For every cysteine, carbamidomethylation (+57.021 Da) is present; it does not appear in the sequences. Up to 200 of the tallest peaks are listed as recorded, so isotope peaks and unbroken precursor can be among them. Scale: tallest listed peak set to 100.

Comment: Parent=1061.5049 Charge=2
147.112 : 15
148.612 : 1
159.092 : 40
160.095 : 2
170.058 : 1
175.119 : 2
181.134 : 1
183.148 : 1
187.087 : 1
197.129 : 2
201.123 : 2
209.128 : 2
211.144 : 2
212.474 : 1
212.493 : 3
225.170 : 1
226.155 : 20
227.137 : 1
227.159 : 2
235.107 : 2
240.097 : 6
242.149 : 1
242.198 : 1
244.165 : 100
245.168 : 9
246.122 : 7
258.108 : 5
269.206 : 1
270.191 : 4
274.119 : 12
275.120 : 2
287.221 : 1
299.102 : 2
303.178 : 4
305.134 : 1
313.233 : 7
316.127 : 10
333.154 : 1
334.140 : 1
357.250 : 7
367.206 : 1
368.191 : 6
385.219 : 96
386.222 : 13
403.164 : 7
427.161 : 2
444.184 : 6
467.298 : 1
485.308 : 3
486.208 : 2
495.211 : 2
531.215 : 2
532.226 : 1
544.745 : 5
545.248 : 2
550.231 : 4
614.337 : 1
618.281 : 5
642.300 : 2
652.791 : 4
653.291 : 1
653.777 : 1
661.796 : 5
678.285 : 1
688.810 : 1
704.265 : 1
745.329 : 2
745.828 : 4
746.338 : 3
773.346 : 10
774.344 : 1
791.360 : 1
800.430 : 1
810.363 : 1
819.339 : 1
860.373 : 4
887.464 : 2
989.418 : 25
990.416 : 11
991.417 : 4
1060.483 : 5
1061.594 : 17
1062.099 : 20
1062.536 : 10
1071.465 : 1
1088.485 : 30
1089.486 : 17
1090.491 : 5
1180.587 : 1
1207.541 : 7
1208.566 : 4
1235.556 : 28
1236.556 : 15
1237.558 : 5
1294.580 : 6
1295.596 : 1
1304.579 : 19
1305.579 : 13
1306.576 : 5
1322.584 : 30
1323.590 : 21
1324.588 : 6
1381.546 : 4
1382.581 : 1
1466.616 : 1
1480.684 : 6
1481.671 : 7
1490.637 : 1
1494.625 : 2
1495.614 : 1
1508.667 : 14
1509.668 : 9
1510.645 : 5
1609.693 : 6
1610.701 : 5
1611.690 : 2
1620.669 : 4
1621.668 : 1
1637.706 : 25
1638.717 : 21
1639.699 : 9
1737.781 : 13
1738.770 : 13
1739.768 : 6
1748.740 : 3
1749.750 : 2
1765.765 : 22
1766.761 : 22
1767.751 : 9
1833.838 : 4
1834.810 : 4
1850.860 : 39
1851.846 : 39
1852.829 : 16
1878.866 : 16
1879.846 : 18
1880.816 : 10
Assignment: RIDPCMSEVFSWEQIPK (prob. 99%)
Mods: only the fixed ones | Monoisotopic mass: 2121.0023 Da | Bonds covered: 14 of 16 | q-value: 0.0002 | Protein match: Crotonyl-CoA carboxylase/reductase (SAMN04488557_0099, A0A1I7MTN1) | Location: 381-397 | Precursor neutral mass: 2120.995 Da | Order not fixed by the main ion series: R1-I2, P4-C5
Identified fragments: 147.112 (y1) | 159.092 (immonium W) | 160.095 (immonium W+i) | 183.148 (internal IP-CO) | 211.144 (internal IP) | 226.155 (y2-H2O) | 227.137 (y2-NH3) | 227.159 (y2-H2O+i) | 235.107 (internal FS) | 240.097 (internal EQ-H2O) | 242.149 (internal QI) | 242.198 (a2) | 244.165 (y2) | 245.168 (y2+i) | 246.122 (internal SW-CO) | 258.108 (internal EQ) | 270.191 (b2) | 274.119 (internal SW) | 275.120 (internal SW+i) | 316.127 (internal WE) | 357.250 (y3) | 367.206 (b3-H2O) | 368.191 (b3-NH3) | 385.219 (b3) | 386.222 (b3+i) | 444.184 (internal WEQ) | 467.298 (y4-H2O) | 485.308 (y4) | 486.208 (b8-H2O(2+)) | 495.211 (b8(2+)) | 544.745 (b9(2+)) | 545.248 (b9(2+)+i) | 550.231 (internal FSWE) | 618.281 (b10(2+)) | 642.300 (b5) | 652.791 (b11-H2O(2+)) | 653.291 (b11-H2O(2+)+i) | 661.796 (b11(2+)) | 745.828 (b12-H2O(2+)) | 773.346 (b6) | 774.344 (b6+i) | 800.430 (y6) | 860.373 (b7) | 887.464 (y7) | 989.418 (b8) | 990.416 (b8+i) | 991.417 (b8+2i) | 1060.483 (a9) | 1071.465 (b9-NH3) | 1088.485 (b9) | 1089.486 (b9+i) | 1090.491 (b9+2i) | 1235.556 (b10) | 1236.556 (b10+i) | 1237.558 (b10+2i) | 1304.579 (b11-H2O) | 1305.579 (b11-H2O+i) | 1306.576 (b11-H2O+2i) | 1322.584 (b11) | 1323.590 (b11+i) | 1324.588 (b11+2i) | 1508.667 (b12) | 1509.668 (b12+i) | 1620.669 (b13-NH3) | 1621.668 (b13-NH3+i) | 1637.706 (b13) | 1638.717 (b13+i) | 1737.781 (y14) | 1738.770 (y14+i) | 1739.768 (y14+2i) | 1748.740 (b14-NH3) | 1749.750 (b14-NH3+i) | 1765.765 (b14) | 1766.761 (b14+i) | 1767.751 (b14+2i) | 1834.810 (y15-H2O) | 1850.860 (a15) | 1878.866 (b15)

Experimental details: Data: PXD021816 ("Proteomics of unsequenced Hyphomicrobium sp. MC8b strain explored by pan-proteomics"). organism=Hyphomicrobium sp. MC8b. Sample details: strain: MC8b; material: cells; medium: mineral minimal medium; time: exponential phase; genome: PRJEB40967. The protein sample was treated with trypsin for digestion. What were the spectra measured on? Q Exactive HF.